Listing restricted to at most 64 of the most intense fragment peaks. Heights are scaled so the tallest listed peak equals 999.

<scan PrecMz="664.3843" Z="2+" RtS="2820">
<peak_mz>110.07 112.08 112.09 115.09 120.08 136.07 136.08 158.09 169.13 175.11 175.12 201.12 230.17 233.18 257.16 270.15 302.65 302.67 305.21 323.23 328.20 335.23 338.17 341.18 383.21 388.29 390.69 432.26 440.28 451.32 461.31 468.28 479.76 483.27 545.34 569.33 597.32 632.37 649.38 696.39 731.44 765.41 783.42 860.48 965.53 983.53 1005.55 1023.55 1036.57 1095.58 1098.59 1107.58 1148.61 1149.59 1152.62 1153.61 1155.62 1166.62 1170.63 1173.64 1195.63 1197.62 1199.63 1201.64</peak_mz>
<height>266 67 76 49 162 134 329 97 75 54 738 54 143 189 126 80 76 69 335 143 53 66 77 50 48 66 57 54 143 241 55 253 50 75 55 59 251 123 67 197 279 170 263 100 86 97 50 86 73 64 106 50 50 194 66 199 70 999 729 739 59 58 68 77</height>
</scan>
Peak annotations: 112.09 is imm(R-NH3) | 136.08 is imm(Y) | 158.09 is y1-NH3 | 175.12 is y1 | 257.16 is y2-NH3 | 305.21 is whole tag | 328.20 is y3-NH3 | 432.26 is y4 | 440.28 is a1 | 468.28 is b1 | 545.34 is y5 | 569.33 is a2 | 597.32 is b2 | 696.39 is b3 | 731.44 is y7 | 765.41 is b4-H2O | 783.42 is b4 | 860.48 is y8 | 965.53 is b6-H2O | 983.53 is b6 | 1036.57 is b7-H2O
Assignment: [TMTpro]-YEVSISAVR
Conf.: very high
Alternative assignments: none found
PTMs: a TMTpro tag on the N-terminus
Chemical formula: C53[13C]7H99N13[15N]2O18
Monoisotopic mass: 1326.7468 Da
Precursor error: +5.4 ppm
Matched intensity: 38%
Taxon: Mus musculus
Order not shown by the fragments: A7-V8

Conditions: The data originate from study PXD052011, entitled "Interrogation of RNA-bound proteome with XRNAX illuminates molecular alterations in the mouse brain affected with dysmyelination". The sample was taken from Mus musculus. Sample conditions: material: whole brain. Protease used: trypsin. Spectra were recorded on Q Exactive HF-X using HCD fragmentation.